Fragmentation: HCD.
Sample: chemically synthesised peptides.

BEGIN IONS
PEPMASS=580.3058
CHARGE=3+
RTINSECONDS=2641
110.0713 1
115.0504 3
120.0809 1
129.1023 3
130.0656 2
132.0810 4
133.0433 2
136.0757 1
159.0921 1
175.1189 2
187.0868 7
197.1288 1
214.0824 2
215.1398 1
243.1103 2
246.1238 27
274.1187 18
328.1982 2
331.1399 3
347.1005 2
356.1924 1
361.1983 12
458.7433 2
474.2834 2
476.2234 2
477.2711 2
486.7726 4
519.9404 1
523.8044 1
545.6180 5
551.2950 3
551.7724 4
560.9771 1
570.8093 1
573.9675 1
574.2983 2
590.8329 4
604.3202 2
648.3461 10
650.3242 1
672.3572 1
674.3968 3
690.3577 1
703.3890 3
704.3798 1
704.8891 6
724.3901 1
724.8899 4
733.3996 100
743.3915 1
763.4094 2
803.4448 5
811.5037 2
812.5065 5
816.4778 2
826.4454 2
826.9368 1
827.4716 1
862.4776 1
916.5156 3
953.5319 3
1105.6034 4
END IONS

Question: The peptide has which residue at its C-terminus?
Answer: R = arginine.

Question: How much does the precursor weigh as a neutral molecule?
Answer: Applying (m/z − 1.00728) × 3 yields 1737.896 Da.

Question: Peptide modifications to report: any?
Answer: No modification to report.

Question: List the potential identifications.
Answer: SWGLDNLHLVKDWR
Posterior probability: 0.99

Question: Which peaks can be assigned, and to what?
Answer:
- imm(H), 110.07
- imm(W), 159.09
- y1, 175.12
- a2, 246.12
- b2, 274.12
- b3, 331.14
- y2, 361.20
- y3, 476.22
- y7++, 477.27
- y13+++, 551.30
- precursor-H2O+++, 574.30
- y9++, 590.83
- y4, 604.32
- y10++, 648.35
- y5, 703.39
- y11++, 704.89
- y12-H2O++, 724.39
- y12-NH3++, 724.89
- y12++, 733.40
- y6, 816.48
- y13++, 826.45
- y7, 953.53